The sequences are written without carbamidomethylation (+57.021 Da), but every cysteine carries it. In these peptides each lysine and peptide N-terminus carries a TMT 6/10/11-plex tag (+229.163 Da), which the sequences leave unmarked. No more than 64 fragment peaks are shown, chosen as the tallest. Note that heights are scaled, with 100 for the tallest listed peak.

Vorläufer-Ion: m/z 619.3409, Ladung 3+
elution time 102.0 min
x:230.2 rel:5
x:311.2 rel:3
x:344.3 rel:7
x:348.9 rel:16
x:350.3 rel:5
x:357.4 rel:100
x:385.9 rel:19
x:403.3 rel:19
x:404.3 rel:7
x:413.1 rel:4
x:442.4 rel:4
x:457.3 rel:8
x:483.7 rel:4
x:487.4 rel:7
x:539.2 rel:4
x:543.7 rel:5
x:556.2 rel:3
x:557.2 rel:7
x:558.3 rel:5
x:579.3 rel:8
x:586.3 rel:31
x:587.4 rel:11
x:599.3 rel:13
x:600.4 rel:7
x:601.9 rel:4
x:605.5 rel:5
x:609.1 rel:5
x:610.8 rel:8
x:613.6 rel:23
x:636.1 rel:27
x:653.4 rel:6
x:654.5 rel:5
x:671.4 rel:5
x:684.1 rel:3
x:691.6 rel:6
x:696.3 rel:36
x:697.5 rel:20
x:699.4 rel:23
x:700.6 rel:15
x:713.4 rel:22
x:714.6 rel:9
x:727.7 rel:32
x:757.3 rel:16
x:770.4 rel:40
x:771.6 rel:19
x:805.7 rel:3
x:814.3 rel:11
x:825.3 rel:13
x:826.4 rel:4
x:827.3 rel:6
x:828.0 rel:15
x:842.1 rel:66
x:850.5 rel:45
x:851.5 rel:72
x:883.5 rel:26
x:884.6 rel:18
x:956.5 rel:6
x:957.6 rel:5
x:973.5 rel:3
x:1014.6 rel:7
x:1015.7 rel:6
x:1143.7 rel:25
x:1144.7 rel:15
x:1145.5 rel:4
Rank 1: NLEIALMEPGRPMR
Confidence: 99%
Modified residues: only the fixed ones | Chemical formula: C77[13C]4H139N22[15N]O22S2 | Error: -0.1 ppm | Share of listed intensity explained: 62% | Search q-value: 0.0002 | From protein: Proteasome subunit alpha type (PAPYR_8417, A0ABQ8UFB7) | Protein positions: 204-217 | Species: Paratrimastix pyriformis
Fragment assignments: 344.3 = b(1) | 357.4 = y(6)++ | 385.9 = b(5)++ | 403.3 = y(3) | 457.3 = b(2) | 487.4 = y(8)++ | 543.7 = y(9)++ | 579.3 = y(10)++ | 586.3 = b(3) | 587.4 = b(3) iso1 | 599.3 = y(5)-NH3 | 600.4 = y(5)-NH3 iso1 | 613.6 = p-H2O+++ | 636.1 = y(11)++ | 671.4 = a(4) | 696.3 = y(6)-NH3 | 697.5 = y(6)-NH3 iso1 | 699.4 = b(4) | 713.4 = y(6) | 714.6 = y(6) iso1 | 727.7 = b(11)++ | 757.3 = y(13)++ | 770.4 = b(5) | 771.6 = b(5) iso1 | 883.5 = b(6) | 884.6 = b(6) iso1 | 973.5 = y(8) | 1014.6 = b(7) | 1015.7 = b(7) iso1 | 1143.7 = b(8) | 1144.7 = b(8) iso1

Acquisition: Source species: Paratrimastix pyriformis. Recorded for this sample: material: cells; tmt channels: differential centrifugation subcellular fractions (LOPIT). Protease for the digest: trypsin. MS instrument: Orbitrap Fusion | fragmentation: CID. Fragment tolerance: 0.5 m/z.